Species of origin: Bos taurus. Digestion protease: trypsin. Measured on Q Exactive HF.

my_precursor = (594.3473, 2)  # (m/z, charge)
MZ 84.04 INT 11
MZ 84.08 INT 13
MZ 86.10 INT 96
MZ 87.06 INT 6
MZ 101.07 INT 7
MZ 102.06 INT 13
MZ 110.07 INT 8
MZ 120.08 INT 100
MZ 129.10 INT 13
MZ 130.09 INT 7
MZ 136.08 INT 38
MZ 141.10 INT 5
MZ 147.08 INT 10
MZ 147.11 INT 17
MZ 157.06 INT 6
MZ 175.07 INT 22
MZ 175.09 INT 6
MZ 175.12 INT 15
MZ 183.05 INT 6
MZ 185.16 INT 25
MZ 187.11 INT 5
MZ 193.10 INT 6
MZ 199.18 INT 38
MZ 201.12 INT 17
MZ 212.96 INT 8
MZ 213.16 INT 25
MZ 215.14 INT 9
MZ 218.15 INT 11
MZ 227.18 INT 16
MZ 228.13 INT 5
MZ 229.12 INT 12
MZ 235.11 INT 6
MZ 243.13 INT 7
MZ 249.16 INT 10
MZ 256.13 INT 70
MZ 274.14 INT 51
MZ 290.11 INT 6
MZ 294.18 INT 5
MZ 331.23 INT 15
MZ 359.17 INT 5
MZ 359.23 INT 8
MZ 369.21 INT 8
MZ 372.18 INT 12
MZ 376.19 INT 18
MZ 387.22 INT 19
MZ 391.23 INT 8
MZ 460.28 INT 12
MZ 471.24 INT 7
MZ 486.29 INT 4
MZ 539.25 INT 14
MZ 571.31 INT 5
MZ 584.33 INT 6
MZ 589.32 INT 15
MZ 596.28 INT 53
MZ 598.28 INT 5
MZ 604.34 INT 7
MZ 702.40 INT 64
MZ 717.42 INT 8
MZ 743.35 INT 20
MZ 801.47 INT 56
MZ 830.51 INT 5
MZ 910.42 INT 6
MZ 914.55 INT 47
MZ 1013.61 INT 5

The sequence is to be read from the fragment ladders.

Precursor m/z 594.3473 at 2+ works out to 1186.680 Da neutral mass.

y ladder as read from the C-terminus, with water plus a proton (19.018) as the base:
y1 147.11: +128.09 = K
y2 218.15: +71.04 = A
y3 331.23: +113.08 = L/I
y5 589.32: +258.09 = perhaps E + E
y6 702.40: +113.08 = L/I
y7 801.47: +99.07 = V
y8 914.55: +113.08 = L/I
Intact peptide (MH+) less the final y ion: 273.14 = residues left unassigned

Stepping through the b ions from the N-terminus, beginning from a proton (1.007):
b ion 175.07: +174.06 = perhaps C(+71.04), or S + S
b ion 274.14: +99.07 = V
b ion 387.22: +113.08 = L/I
b ion 486.29: +99.07 = V

So far the sequence reads [174.06 Da]VLVL[258.09 Da]LAK, with masses in place of the unread parts. Any L could be I.

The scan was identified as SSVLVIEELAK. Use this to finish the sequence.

174.06 = SS (calculated 174.064)
258.09 = EE (calculated 258.085)
Its calculated mass is 1186.681 Da, and the precursor gives 1186.680.

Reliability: secure
Matched peaks:
ion	m/z
immonium E-H2O	84.04
immonium K-NH3	84.08
immonium L/I	86.10
immonium E	102.06
y(1)-H2O	129.10
y(1)-NH3	130.09
a(2)	147.08
y(1)	147.11
b(2)-H2O	157.06
b(2)	175.07
internal VL-CO	185.16
internal SV	187.11
y(2)-NH3	201.12
internal VL	213.16
internal IE-CO	215.14
y(2)	218.15
internal IE	243.13
b(3)-H2O	256.13
b(3)	274.14
y(3)	331.23
a(4)	359.23
b(4)-H2O	369.21
internal IEE	372.18
b(4)	387.22
internal VIEE	471.24
b(5)	486.29
y(5)-H2O	571.31
y(5)	589.32
y(6)	702.40
y(7)	801.47
y(8)	914.55